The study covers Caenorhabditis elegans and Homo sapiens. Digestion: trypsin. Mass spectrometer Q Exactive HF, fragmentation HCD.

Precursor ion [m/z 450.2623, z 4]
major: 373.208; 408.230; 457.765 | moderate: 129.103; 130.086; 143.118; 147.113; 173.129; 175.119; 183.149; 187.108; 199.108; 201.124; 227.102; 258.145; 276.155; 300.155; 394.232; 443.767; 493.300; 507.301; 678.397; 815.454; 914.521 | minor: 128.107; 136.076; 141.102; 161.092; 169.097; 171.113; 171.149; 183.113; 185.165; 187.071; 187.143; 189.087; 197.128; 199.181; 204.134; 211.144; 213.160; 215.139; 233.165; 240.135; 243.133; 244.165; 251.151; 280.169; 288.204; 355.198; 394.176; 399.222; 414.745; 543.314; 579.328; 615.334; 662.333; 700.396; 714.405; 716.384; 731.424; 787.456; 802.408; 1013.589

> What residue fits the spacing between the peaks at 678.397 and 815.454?
The match is histidine (H): gap 137.057, residue mass 137.059.

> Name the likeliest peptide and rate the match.
  VTLNHLHVVLEGIPEK | 99%

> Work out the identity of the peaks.
129.103 -> y1-18; 130.086 -> y1-17; 143.118 -> internal GI-28; 147.113 -> y1; 171.113 -> internal GI; 173.129 -> a2; 183.113 -> b2-18; 183.149 -> internal IP-28; 185.165 -> internal VL-28; 187.071 -> internal EG; 187.108 -> y3(2+); 187.143 -> internal TL-28; 197.128 -> internal TL-18; 199.108 -> internal PE-28; 201.124 -> b2; 211.144 -> internal IP; 213.160 -> internal VL; 215.139 -> internal TL; 227.102 -> internal PE; 243.133 -> internal LE; 251.151 -> internal HL; 258.145 -> y2-18; 276.155 -> y2; 300.155 -> internal LEG; 355.198 -> y3-18; 373.208 -> y3; 399.222 -> b7-18(2+); 408.230 -> b7(2+); 457.765 -> b8(2+); 507.301 -> b9(2+); 543.314 -> y5; 678.397 -> b6; 787.456 -> a7; 815.454 -> b7; 914.521 -> b8; 1013.589 -> b9

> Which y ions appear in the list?
y1, y2, y3 and y5.

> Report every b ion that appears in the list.
b2, b6, b7, b8 and b9.

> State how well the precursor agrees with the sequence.
The calculated m/z is 450.2610, so the error is +2.9 ppm.

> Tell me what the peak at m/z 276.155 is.
The peak at m/z 276.155 is assigned to y2, which represents the last 2 residues (EK), charge 1+.